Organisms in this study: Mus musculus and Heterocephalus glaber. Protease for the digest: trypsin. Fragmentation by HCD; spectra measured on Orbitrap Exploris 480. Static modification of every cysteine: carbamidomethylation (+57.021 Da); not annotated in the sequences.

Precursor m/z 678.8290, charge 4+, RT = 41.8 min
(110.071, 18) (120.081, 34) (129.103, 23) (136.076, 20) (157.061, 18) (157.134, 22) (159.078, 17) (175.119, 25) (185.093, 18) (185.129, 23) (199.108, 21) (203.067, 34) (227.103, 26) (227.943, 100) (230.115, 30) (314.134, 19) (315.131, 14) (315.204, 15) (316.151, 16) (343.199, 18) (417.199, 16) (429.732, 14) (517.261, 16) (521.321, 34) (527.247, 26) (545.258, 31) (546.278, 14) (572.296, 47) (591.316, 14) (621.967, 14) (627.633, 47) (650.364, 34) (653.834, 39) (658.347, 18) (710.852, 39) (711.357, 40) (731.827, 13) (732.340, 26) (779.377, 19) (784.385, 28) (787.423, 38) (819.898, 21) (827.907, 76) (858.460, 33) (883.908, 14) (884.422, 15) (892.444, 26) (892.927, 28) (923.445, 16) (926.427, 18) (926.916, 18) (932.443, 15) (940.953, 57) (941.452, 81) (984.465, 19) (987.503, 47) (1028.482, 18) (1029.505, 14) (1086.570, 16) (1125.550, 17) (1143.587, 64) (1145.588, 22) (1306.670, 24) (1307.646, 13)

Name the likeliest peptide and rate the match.
1. SDITGALSSPESFNYGVEAHEAFKR	0.99

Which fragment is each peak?
110.071  H immonium
120.081  F immonium
136.076  Y immonium
157.134  int AL-28
159.078  int TG
175.119  y1
185.093  int SP
185.129  int AL
199.108  int PE-28
203.067  b2
227.103  int PE
230.115  int TGA
314.134  int SPE
316.151  b3
343.199  int ITGA
417.199  b4
429.732  y7^2
517.261  a6
521.321  y4
527.247  b6-18
545.258  b6
572.296  y10^2
627.633  y16^3
650.364  y5
653.834  y11^2
658.347  b7
710.852  y12^2
711.357  y12^2 iso1
784.385  y13^2
787.423  y6
827.907  y14^2
858.460  y7
883.908  y15-17^2
932.443  y16-17^2
940.953  y16^2
941.452  y16^2 iso1
984.465  y17^2
987.503  y8
1086.570  y9
1143.587  y10
1306.670  y11